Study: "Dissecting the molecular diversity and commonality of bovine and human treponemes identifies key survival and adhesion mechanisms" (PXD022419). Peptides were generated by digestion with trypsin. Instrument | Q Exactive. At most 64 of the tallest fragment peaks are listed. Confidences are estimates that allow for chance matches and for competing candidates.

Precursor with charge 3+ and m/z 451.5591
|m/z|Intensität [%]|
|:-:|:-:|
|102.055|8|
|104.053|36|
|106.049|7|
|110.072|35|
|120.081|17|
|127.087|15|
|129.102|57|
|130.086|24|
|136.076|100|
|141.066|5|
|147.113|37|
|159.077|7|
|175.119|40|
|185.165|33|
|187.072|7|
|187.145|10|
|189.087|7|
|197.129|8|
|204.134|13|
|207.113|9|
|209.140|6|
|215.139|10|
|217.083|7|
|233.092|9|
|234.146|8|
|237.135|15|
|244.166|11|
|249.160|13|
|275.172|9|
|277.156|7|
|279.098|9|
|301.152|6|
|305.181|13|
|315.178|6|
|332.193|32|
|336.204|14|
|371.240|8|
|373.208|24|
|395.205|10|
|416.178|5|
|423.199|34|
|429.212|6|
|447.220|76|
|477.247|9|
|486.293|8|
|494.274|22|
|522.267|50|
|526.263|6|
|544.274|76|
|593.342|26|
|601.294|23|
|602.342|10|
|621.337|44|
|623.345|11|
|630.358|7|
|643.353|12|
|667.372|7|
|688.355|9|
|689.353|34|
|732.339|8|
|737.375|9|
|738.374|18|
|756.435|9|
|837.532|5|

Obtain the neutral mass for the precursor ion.
M = (m/z − 1.00728) × 3 = 1351.655 Da.

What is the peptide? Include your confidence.
GEVHVVMGPN[Deamidated]GAGK (prob. 99%)

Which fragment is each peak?
544.274: y6
447.220: y5
129.102: y1-H2O
522.267: b5
621.337: b6
147.113: y1
104.053: immonium M
110.072: immonium H
423.199: b4
332.193: y4
593.342: a6
130.086: y1-NH3
601.294: y7
494.274: a5
237.135: internal VH
336.204: internal VHV
204.134: y2
395.205: a4
275.172: y3
102.055: immonium E
732.339: y8
159.077: a2
187.072: b2
209.140: internal VH-CO
301.152: y7^2+

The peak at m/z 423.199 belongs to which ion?
The identity of the m/z 423.199 peak is b4: the first 4 residues (GEVH), charge 1+.